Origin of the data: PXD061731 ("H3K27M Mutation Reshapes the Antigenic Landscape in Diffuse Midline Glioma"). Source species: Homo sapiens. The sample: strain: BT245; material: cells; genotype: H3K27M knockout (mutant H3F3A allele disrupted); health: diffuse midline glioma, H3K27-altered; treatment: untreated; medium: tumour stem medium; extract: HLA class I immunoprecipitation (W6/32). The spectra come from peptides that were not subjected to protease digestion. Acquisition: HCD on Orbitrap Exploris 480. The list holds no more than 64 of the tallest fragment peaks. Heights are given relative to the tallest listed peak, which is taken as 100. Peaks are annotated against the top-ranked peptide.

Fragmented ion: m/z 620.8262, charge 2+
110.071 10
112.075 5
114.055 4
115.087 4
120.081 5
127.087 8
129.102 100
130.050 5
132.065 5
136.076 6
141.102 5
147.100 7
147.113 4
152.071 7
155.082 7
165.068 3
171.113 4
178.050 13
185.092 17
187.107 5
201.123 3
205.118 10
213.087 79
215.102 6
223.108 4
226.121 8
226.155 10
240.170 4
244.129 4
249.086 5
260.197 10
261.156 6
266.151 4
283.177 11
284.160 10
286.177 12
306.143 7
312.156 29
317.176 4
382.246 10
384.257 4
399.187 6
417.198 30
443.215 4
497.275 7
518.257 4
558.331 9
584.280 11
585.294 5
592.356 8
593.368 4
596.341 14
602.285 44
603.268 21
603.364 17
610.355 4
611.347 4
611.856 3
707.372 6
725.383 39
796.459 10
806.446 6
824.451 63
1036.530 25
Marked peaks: 205.118 -> y2 | 417.198 -> y4 | 155.082 -> b2 | 283.177 -> b3 | 382.246 -> b4 | 497.275 -> b5 | 596.341 -> b6 | 725.383 -> b7 | 824.451 -> b8 | 1036.530 -> b10 | 187.107 -> y2-H2O | 399.187 -> y4-H2O | 266.151 -> b3-NH3 | 707.372 -> b7-H2O | 806.446 -> b8-H2O | 127.087 -> a2 | 796.459 -> a8 | 312.156 -> int(VPD) | 443.215 -> int(VDVE)
Plausible peptides:
* GPKVDVEVPDVS - 0.99
PTMs: none | Formula: C54H89N13O20 | Precursor mass error: +2.5 ppm | Matched intensity: 36% | Bonds covered: 8 of 11 | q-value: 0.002 | Protein: Neuroblast differentiation-associated protein AHNAK (AHNAK, Q09666) | Neutral mass: 1239.638 Da